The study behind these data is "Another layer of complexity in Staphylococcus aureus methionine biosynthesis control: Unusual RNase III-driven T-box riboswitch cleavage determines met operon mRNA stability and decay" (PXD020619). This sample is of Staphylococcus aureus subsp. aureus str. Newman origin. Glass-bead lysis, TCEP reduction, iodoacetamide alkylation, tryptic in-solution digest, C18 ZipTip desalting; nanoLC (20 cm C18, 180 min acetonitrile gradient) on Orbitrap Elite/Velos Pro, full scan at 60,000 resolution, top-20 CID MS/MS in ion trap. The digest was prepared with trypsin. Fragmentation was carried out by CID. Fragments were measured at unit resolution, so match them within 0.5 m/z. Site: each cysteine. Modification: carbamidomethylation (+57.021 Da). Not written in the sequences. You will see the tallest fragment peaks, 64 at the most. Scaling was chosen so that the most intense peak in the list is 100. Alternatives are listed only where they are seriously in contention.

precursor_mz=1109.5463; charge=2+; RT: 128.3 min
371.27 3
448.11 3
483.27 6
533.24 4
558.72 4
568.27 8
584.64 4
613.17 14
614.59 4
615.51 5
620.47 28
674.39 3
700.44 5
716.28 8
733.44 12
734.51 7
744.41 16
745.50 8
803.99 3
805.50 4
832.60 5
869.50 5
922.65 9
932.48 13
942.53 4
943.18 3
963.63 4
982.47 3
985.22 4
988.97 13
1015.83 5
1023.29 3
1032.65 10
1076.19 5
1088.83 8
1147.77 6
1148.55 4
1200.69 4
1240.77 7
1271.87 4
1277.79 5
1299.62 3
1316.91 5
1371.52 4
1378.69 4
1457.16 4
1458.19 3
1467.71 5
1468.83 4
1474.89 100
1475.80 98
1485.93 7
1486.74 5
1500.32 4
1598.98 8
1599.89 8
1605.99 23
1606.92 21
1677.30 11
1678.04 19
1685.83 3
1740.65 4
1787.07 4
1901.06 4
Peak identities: {"533.24": "y4", "613.17": "b5", "620.47": "y5", "733.44": "y6", "734.51": "y6 13C", "744.41": "b6", "745.50": "b6 13C", "832.60": "y7", "942.53": "b8", "988.97": "y17²⁺", "1032.65": "y9", "1147.77": "y10", "1467.71": "b13-H2O", "1468.83": "b13-H2O 13C", "1474.89": "y13", "1475.80": "y13 13C", "1485.93": "b13", "1486.74": "b13 13C", "1598.98": "b14", "1599.89": "b14 13C", "1605.99": "y14", "1606.92": "y14 13C", "1685.83": "b15", "1787.07": "b16"}
Rank 1: LELWAMPTEDEAVISTYNK(+8)
Estimated probability: 0.99
Modified residues: a heavy SILAC label on K19
Elemental formula: C93[13C]6H152N20[15N]2O33S
Calculated monoisotopic mass: 2217.0755 Da
Error: +1.2 ppm
Species: Staphylococcus aureus